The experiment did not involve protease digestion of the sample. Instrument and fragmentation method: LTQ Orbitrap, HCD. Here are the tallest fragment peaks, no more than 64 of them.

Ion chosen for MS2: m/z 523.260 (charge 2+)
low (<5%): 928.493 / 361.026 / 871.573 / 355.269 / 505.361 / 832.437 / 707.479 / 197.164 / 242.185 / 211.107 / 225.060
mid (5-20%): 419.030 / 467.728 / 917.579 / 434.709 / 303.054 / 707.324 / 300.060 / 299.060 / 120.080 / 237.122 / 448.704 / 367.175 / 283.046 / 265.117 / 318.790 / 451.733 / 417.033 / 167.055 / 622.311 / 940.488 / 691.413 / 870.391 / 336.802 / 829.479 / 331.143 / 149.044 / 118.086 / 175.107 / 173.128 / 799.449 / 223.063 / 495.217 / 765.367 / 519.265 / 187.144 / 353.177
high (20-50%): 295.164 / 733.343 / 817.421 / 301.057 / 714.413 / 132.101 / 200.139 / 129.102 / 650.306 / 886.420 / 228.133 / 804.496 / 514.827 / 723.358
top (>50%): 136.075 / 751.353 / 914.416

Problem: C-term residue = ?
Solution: That is leucine or isoleucine (L/I).

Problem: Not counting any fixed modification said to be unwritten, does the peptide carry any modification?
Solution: No, none.

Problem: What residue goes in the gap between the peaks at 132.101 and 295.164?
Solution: The interval measures 163.063 and matches tyrosine (Y), residue mass 163.063.

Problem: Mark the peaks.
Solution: 132.101 -> y1 +L, 295.164 -> y2 +Y, 519.265 -> b5, 650.306 -> b6 +M, 751.353 -> b7 +T, 914.416 -> b8 +Y, 733.343 -> b7-H2O, 367.175 -> b7-H2O²⁺, 448.704 -> b8-H2O²⁺, 622.311 -> a6, 723.358 -> a7, 886.420 -> a8, 237.122 -> int. TY-CO, 265.117 -> int. TY, 120.080 -> immonium F, 136.075 -> immonium Y

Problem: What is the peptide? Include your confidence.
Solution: GRFGTMTYL, firm

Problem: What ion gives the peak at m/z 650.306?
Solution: The peak at m/z 650.306 comes from b6, that is, the first 6 residues (GRFGTM), charge 1+.

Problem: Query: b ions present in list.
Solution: b5, b6, b7 and b8.

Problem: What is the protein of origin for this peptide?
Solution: Phosphorylase b kinase regulatory subunit alpha, skeletal muscle isoform (PHKA1, P46020), residues 1195 to 1203.